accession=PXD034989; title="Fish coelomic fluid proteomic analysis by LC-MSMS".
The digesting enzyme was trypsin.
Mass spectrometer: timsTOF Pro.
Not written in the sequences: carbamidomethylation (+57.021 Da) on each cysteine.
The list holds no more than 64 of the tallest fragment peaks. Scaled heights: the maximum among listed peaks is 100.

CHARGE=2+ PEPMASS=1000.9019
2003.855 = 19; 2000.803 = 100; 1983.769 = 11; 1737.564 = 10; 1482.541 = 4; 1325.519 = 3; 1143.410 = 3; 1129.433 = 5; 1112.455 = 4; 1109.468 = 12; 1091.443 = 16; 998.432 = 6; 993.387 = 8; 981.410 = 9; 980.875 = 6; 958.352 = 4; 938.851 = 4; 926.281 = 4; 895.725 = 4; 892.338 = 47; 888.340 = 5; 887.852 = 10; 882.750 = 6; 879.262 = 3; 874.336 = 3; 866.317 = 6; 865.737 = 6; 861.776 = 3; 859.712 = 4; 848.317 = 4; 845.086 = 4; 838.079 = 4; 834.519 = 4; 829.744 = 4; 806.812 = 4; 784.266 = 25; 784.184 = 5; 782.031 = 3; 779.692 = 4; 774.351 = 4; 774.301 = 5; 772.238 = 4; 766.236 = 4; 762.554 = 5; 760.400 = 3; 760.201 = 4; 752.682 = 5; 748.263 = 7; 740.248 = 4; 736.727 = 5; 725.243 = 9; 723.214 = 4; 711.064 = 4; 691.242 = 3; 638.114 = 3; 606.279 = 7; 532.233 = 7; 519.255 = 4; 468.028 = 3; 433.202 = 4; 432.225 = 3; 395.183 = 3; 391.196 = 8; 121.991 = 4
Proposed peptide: VQYQSCNTQPCDNSDGK
Estimated confidence: 90%
Modifications: only the fixed ones
Theoretical neutral mass: 1999.8000 Da
Precursor mass error: -5.4 ppm
Cleavages seen: 5 of 16
Observed mass: 1999.789 Da
Peak labels:
2000.803	precursor
892.338	y8
1091.443	b9-H2O
1109.468	b9
981.410	b8
391.196	b3
606.279	b5
1482.541	y13
519.255	b4
874.336	y8-H2O